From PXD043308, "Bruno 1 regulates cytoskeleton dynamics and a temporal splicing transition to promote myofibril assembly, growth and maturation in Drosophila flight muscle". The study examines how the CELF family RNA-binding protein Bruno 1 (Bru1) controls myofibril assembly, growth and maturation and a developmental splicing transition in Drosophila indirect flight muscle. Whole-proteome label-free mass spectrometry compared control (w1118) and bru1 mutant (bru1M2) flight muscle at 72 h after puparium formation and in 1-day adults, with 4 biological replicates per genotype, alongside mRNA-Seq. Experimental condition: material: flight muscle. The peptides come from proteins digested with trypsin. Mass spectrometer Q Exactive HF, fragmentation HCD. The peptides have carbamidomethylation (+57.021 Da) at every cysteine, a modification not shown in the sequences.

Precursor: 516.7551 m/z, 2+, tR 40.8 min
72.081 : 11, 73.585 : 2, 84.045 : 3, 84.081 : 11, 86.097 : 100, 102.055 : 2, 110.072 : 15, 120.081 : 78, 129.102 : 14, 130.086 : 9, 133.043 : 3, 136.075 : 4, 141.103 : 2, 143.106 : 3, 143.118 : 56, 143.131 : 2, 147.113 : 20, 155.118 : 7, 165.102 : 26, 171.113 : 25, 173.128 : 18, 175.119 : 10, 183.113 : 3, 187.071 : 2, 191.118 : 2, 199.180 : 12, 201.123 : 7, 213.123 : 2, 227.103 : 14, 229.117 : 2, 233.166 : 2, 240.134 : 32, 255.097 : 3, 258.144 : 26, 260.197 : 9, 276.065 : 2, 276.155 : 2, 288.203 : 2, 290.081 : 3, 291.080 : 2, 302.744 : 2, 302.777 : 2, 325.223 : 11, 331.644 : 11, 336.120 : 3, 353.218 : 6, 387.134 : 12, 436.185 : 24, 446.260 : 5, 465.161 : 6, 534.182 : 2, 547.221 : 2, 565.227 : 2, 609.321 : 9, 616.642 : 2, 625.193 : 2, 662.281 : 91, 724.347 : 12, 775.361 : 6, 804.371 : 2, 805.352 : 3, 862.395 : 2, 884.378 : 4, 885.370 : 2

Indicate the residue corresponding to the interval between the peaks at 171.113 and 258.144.
The gap equals 87.031 and corresponds to serine (S), which has a residue mass of 87.032.

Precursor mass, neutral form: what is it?
1031.496 Da, from (m/z − 1.00728) × 2.

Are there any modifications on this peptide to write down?
Yes, namely deamidation on Q8.

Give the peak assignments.
147.11 y1; 276.16 y2; 436.19 y3; 565.23 y4; 662.28 y5; 331.64 y5^2; 775.36 y6; 862.40 y7; 171.11 b2; 258.14 b3; 129.10 y1-H2O; 130.09 y1-NH3; 547.22 y4-H2O; 240.13 b3-H2O; 353.22 b4-H2O; 143.12 a2; 173.13 LS-CO internal; 183.11 LS-H2O internal; 201.12 LS internal; 227.10 PE internal; 290.08 EC internal; 387.13 PEC internal; 84.05 imm(E-H2O); 84.08 imm(K-NH3); 86.10 imm(L/I); 102.06 imm(E); 133.04 imm(C(cam))

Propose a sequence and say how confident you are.
GLSIPECQ(deam)K, probability 99%

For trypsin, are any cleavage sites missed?
Count: 0.